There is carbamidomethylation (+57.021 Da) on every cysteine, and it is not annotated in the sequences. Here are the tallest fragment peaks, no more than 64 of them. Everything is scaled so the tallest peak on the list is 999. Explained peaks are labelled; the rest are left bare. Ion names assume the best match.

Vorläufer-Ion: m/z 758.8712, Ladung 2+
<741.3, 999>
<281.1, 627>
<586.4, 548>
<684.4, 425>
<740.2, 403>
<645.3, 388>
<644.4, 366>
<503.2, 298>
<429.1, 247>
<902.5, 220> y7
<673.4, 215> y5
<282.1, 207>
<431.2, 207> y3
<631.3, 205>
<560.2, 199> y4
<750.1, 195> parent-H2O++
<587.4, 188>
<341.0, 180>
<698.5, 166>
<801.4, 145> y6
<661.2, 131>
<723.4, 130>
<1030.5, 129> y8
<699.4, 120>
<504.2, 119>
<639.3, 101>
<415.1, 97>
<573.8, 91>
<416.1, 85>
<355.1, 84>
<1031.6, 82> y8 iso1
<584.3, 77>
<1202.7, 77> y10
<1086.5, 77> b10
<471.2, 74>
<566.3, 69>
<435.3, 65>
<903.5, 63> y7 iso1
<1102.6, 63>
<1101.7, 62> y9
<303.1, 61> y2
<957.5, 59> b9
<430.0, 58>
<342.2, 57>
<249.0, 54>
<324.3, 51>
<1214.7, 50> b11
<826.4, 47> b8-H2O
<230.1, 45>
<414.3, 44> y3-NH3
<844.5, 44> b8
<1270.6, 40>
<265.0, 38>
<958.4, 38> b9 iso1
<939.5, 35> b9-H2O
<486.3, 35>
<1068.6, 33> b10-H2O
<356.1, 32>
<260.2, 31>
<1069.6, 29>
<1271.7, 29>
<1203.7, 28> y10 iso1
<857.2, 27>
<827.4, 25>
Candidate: GQ[Deamidated]QTAQTQLEQQR
Confidence: uncertain
Other possibilities: GQQ[Deamidated]TAQTQLEQQR (uncertain); GQQTAQ[Deamidated]TQLEQQR (outside chance)
Same sequence; the site is what is uncertain.
Neutral mass: 1515.728 Da

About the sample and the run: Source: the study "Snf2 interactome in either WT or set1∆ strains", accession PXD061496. Derived from Saccharomyces cerevisiae. Sample conditions: material: Snf2-GFP affinity purification; extract: GFP nanobody pull-down, in-gel trypsin digest. The protein sample was treated with trypsin for digestion. Acquisition instrument: Orbitrap Fusion. Expect fragment mass errors of up to 0.5 m/z.